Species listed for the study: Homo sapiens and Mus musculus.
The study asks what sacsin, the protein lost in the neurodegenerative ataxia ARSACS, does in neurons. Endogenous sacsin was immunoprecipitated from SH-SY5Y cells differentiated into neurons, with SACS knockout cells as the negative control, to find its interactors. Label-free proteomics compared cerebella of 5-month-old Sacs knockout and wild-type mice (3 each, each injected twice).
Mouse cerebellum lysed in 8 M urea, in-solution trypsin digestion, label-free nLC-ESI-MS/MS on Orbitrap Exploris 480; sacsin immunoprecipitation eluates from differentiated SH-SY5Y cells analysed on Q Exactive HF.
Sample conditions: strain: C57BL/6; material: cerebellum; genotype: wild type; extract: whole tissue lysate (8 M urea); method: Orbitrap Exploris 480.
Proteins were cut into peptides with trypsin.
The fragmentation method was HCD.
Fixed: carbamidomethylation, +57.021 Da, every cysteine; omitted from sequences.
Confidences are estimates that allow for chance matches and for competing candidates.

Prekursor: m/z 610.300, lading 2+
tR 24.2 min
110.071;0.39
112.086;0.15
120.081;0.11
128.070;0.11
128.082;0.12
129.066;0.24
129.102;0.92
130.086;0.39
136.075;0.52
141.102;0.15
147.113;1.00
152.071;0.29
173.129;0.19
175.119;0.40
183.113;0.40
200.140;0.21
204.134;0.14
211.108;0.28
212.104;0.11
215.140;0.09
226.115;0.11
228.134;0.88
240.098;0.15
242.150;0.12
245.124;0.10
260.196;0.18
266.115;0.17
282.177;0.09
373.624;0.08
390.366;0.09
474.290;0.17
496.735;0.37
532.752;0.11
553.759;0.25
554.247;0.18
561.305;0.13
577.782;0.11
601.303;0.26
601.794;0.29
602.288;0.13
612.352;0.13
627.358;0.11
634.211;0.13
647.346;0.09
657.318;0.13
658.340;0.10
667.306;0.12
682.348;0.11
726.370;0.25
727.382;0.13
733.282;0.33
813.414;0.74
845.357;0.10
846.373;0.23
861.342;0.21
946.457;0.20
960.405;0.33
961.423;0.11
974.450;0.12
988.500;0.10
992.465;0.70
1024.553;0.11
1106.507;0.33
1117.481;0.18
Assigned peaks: -
Top hit: no confident match
Measured neutral mass: 1218.585 Da